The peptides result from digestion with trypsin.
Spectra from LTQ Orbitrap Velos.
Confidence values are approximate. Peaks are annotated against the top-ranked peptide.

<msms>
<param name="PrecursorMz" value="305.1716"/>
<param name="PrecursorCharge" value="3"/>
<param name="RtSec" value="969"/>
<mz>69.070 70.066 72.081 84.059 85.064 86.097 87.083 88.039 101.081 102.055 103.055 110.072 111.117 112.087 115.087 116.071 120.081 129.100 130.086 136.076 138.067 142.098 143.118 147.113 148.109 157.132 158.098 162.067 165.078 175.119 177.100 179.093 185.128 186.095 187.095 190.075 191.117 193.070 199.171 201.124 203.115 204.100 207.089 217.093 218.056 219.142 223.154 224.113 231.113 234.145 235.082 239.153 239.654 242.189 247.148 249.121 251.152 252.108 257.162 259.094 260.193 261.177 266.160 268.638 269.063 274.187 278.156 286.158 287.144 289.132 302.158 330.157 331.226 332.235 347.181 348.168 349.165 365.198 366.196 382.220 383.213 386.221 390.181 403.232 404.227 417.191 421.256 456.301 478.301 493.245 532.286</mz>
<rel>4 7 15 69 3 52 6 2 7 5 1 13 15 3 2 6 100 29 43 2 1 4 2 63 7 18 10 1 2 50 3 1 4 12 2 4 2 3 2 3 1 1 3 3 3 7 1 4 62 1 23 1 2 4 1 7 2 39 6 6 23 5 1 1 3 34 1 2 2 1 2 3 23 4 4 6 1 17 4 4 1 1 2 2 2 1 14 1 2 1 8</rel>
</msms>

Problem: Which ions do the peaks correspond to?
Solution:
mz,ion
72.08,immonium V
86.10,immonium L/I
110.07,immonium H
112.09,immonium R-NH3
120.08,immonium F
175.12,y1
223.15,int HL-CO
224.11,a2
235.08,b2-NH3
251.15,int HL
252.11,b2
257.16,y2-NH3
274.19,y2
347.18,b3-H2O
348.17,b3-NH3
404.23,y3-NH3
421.26,y3
532.29,y4-NH3

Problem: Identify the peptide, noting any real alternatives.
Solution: {"NHLQFVR": "fairly high, 95%"}

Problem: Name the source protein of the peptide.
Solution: Lengsin (Lgsn, Q8CIX8), residues 137 to 143.